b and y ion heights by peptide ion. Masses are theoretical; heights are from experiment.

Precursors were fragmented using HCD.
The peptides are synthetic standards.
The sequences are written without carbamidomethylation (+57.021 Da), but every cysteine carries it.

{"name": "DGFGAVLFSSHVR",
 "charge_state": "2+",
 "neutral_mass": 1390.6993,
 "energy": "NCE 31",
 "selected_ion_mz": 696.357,
 "ms2": {"173.056": [2.0, "b2"], "175.119": [10.0, "y1"], "274.187": [5.0, "y2"], "320.124": [8.0, "b3"], "366.693": [2.0, "y6^2"], "377.146": [13.0, "b4"], "411.246": [5.0, "y3"], "423.235": [3.0, "y7^2"], "448.183": [37.0, "b5"], "472.769": [5.0, "y8^2"], "498.278": [11.0, "y4"], "508.288": [4.0, "y9^2"], "536.799": [14.0, "y10^2"], "547.251": [15.0, "b6"], "585.310": [35.0, "y5"], "610.333": [5.0, "y11^2"], "638.844": [4.0, "y12^2"], "660.335": [6.0, "b7"], "732.379": [73.0, "y6"], "807.404": [1.0, "b8"], "845.463": [100.0, "y7"], "944.531": [52.0, "y8"], "1015.568": [13.0, "y9"], "1072.590": [30.0, "y10"], "1217.595": [2.0, "b12"]}}

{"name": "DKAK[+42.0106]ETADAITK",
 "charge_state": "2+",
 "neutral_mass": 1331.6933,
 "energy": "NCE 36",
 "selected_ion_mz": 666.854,
 "ms2": {"147.113": [37.0, "y1"], "244.129": [32.0, "b2"], "248.160": [100.0, "y2"], "315.166": [28.0, "b3"], "361.245": [16.0, "y3"], "432.282": [40.0, "y4"], "451.217": [7.0, "b8^2"], "485.272": [22.0, "b4"], "486.735": [1.0, "b9^2"], "509.774": [3.0, "y9^2"], "543.277": [4.0, "b10^2"], "547.309": [13.0, "y5"], "593.801": [2.0, "b11^2"], "609.340": [13.0, "y11^2"], "614.314": [18.0, "b5"], "618.346": [13.0, "y6"], "715.362": [8.0, "b6"], "719.393": [36.0, "y7"], "786.399": [14.0, "b7"], "848.436": [48.0, "y8"], "901.426": [28.0, "b8"], "972.463": [33.0, "b9"], "1018.542": [33.0, "y9"], "1085.547": [10.0, "b10"], "1089.579": [48.0, "y10"]}}

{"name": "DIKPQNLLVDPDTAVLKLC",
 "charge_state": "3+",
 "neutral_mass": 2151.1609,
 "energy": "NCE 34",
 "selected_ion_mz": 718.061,
 "ms2": {"179.048": [100.0, "y1"], "229.118": [20.0, "b2"], "291.666": [1.0, "b5^2"], "292.133": [61.0, "y2"], "316.694": [2.0, "y5^2"], "348.687": [37.0, "b6^2"], "402.736": [2.0, "y7^2"], "405.229": [45.0, "b7^2"], "420.228": [99.0, "y3"], "461.771": [10.0, "b8^2"], "508.776": [82.0, "y9^2"], "511.306": [1.0, "b9^2"], "533.312": [89.0, "y4"], "582.325": [20.0, "b5"], "632.380": [56.0, "y5"], "696.367": [80.0, "b6"], "703.417": [36.0, "y6"], "760.901": [3.0, "b14^2"], "804.465": [29.0, "y7"], "809.452": [75.0, "b7"], "919.492": [16.0, "y8"], "922.536": [33.0, "b8"], "1016.544": [41.0, "y9"], "1021.604": [17.0, "b9"], "1131.571": [14.0, "y10"], "1136.631": [37.0, "b10"], "1230.640": [6.0, "y11"], "1343.724": [1.0, "y12"]}}

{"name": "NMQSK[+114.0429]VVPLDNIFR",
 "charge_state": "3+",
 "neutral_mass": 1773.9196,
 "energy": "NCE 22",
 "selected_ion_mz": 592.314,
 "ms2": {"175.119": [1.0, "y1"], "246.091": [6.0, "b2"], "322.187": [2.0, "y2"], "374.149": [4.0, "b3"], "401.697": [9.0, "b6^2"], "435.271": [1.0, "y3"], "437.743": [92.0, "y7^2"], "451.232": [16.0, "b7^2"], "461.181": [2.0, "b4"], "487.277": [9.0, "y8^2"], "499.758": [2.0, "b8^2"], "549.314": [5.0, "y4"], "556.300": [2.0, "b9^2"], "664.341": [12.0, "y5"], "701.396": [4.0, "y11^2"], "703.319": [3.0, "b5"], "765.425": [6.0, "y12^2"], "777.425": [7.0, "y6"], "802.388": [24.0, "b6"], "874.478": [100.0, "y7"], "901.456": [23.0, "b7"], "973.547": [3.0, "y8"]}}

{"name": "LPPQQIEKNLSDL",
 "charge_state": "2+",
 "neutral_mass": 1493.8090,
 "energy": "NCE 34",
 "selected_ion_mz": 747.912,
 "ms2": {"132.102": [9.0, "y1"], "211.144": [45.0, "b2"], "247.129": [16.0, "y2"], "308.197": [4.0, "b3"], "334.161": [8.0, "y3"], "436.255": [5.0, "b4"], "447.245": [3.0, "y4"], "467.771": [2.0, "b8^2"], "524.793": [19.0, "b9^2"], "561.288": [3.0, "y5"], "564.314": [23.0, "b5"], "581.335": [3.0, "b10^2"], "594.317": [1.0, "y10^2"], "642.843": [17.0, "y11^2"], "677.398": [7.0, "b6"], "682.364": [9.0, "b12^2"], "689.383": [18.0, "y6"], "691.370": [100.0, "y12^2"], "806.441": [5.0, "b7"], "818.425": [14.0, "y7"], "931.509": [8.0, "y8"], "934.536": [7.0, "b8"], "1048.579": [6.0, "b9"], "1059.568": [6.0, "y9"], "1161.663": [3.0, "b10"], "1187.627": [2.0, "y10"], "1284.679": [45.0, "y11"], "1381.732": [1.0, "y12"]}}